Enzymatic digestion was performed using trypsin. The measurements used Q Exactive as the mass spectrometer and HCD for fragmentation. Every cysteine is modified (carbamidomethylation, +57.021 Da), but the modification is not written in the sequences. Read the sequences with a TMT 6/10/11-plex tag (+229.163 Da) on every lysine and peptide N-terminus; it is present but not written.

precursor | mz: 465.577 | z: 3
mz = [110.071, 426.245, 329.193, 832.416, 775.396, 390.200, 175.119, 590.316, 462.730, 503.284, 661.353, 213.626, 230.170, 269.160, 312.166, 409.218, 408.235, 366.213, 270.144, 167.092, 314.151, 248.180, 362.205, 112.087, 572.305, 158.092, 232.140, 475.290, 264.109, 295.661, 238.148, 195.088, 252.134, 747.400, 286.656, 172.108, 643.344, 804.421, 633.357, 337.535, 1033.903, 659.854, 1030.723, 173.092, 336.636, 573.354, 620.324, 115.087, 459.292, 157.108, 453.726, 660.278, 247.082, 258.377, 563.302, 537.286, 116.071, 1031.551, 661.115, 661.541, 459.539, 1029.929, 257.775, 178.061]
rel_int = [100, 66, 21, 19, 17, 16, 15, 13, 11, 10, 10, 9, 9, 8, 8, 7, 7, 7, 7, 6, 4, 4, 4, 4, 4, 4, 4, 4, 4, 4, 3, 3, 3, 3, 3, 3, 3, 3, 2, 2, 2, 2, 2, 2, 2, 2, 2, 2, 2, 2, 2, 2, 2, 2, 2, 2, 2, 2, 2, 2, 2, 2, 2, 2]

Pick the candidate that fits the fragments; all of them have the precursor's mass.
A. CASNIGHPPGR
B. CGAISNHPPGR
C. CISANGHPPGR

Option C: CISANGHPPGR.

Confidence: almost certain
Peak assignments: 110.071 [H immonium], 112.087 [R-NH3 immonium], 157.108 [y1-H2O], 158.092 [y1-NH3], 167.092 [GH-CO internal], 175.119 [y1], 195.088 [GH internal], 213.626 [y4++], 230.170 [tag ion], 232.140 [y2], 252.134 [PPG internal], 312.166 [y3-NH3], 329.193 [y3], 362.205 [a1], 390.200 [b1], 408.235 [y4-H2O], 409.218 [y4-NH3], 426.245 [y4], 475.290 [a2], 503.284 [b2], 563.302 [y5], 572.305 [b3-H2O], 590.316 [b3], 620.324 [y6], 633.357 [a4], 643.344 [b4-H2O], 661.353 [b4], 747.400 [a5], 775.396 [b5], 804.421 [a6], 832.416 [b6]